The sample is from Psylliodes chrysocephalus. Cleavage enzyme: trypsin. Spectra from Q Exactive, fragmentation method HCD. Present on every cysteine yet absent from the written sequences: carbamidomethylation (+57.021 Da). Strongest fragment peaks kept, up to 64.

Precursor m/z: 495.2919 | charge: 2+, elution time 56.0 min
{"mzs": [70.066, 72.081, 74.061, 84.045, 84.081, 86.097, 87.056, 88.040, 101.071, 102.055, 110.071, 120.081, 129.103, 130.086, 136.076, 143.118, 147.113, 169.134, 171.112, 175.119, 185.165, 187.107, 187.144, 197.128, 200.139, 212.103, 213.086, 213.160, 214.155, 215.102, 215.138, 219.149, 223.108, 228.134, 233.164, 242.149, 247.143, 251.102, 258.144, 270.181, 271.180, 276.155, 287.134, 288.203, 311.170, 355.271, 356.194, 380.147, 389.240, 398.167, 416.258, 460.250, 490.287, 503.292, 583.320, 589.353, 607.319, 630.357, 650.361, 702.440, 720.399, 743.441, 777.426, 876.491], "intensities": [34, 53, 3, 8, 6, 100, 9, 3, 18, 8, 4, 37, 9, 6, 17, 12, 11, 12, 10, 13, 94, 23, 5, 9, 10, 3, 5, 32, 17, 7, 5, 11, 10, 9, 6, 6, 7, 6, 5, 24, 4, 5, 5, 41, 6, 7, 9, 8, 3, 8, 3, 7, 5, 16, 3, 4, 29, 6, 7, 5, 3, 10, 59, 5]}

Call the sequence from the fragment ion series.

For the precursor at m/z 495.2919 in charge state 2+, the neutral mass is 988.569 Da.

y ladder as read from the C-terminus, with water plus a proton (19.018) as the base:
y1 175.119: +156.101 = R
y2 288.203: +113.084 = L/I
y4 460.250: +172.047 = maybe D + G; order not shown
y5 607.319: +147.069 = F
y6 720.399: +113.080 = L/I
y7 777.426: +57.027 = G
y8 876.491: +99.065 = V
Last y -> MH+ (whole peptide): 113.09 = L/I

b series | from N-terminus | start H+ (1.007):
b2 213.160: +212.153 = maybe L/I + V; order not shown
b3 270.181: +57.021 = G

What the steps support is LVGLF[gap 172.047]LR; they leave the rest open. Each L may be isoleucine.

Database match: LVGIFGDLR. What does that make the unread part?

172.047: GD, 172.048 by calculation
The whole peptide comes to 988.571 Da, against 988.569 measured.

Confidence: very strong, 99%
Identified fragments: 175.119 y1 +R, 288.203 y2 +L, 460.250 y4 +GD, 607.319 y5 +F, 720.399 y6 +I, 777.426 y7 +G, 876.491 y8 +V, 213.160 b2 +LV, 270.181 b3 +G, 271.180 y2-17, 185.165 a2, 143.118 int. GI-28, 171.112 int. GI, 72.081 V immonium, 86.097 L/I immonium, 88.040 D immonium, 120.081 F immonium